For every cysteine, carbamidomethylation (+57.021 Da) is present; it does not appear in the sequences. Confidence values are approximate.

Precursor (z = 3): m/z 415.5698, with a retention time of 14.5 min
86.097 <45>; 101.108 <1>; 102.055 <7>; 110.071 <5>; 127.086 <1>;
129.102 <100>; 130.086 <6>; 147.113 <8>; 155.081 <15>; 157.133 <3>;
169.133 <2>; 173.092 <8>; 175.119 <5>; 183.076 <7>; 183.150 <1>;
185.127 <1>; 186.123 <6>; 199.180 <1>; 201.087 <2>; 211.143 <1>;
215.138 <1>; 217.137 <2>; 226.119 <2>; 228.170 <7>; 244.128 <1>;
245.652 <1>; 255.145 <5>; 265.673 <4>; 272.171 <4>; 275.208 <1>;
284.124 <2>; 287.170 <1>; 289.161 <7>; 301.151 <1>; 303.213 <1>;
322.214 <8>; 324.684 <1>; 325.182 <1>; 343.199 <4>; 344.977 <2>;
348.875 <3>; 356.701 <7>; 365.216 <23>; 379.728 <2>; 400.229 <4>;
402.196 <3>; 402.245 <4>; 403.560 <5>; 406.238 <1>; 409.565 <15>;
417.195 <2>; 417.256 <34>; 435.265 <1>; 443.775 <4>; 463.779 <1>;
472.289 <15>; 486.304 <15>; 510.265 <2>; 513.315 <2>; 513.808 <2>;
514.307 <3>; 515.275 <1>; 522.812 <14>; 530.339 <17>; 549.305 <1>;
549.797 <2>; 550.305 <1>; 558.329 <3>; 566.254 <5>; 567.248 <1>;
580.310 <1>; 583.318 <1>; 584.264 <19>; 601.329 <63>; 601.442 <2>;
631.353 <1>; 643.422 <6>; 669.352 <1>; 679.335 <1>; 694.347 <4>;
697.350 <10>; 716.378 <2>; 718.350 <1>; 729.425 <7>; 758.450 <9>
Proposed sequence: EATGKDLINRK (99%)
Calculated mass: 1243.6884 Da; Precursor error: -0.7 ppm; Matched intensity: 62%; Bond coverage: 10 of 10; Order taken from the database: none
Fragment assignments:
y1-H2O: 129.102
immonium L/I: 86.097
y3: 417.256
b6-H2O: 584.264
y4: 530.339
parent-H2O+++: 409.565
y8++: 472.289
y9++: 522.812
b7-H2O: 697.350
y6: 758.450
a2: 173.092
y5++: 322.214
y1: 147.113
a1: 102.055
b2-H2O: 183.076
int(GK): 186.123
y5: 643.422
y1-NH3: 130.086
y7++: 443.775
y3-NH3: 400.229
y4++: 265.673
y9+++: 348.875
y10++: 558.329
int(TGKD): 402.196
b2: 201.087
b3-H2O: 284.124
b10++: 549.797
y9-H2O++: 513.808
y6++: 379.728
y4-NH3: 513.315
int(TGK): 287.170
y2: 303.213
y7-NH3++: 435.265
b5++: 244.128
int(GKD): 301.151
immonium K: 101.108
Probable second peptide in the scan: VKDTLPR, charge 2, m/z 414.75; its peaks: y1 175.119, b2 228.170, y2 272.171, b3 343.199, y4 486.304, y5 601.329, y6 729.425

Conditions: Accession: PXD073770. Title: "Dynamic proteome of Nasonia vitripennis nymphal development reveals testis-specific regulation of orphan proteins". The sample was obtained from Nasonia vitripennis. enzyme=trypsin. These spectra were measured on Q Exactive HF.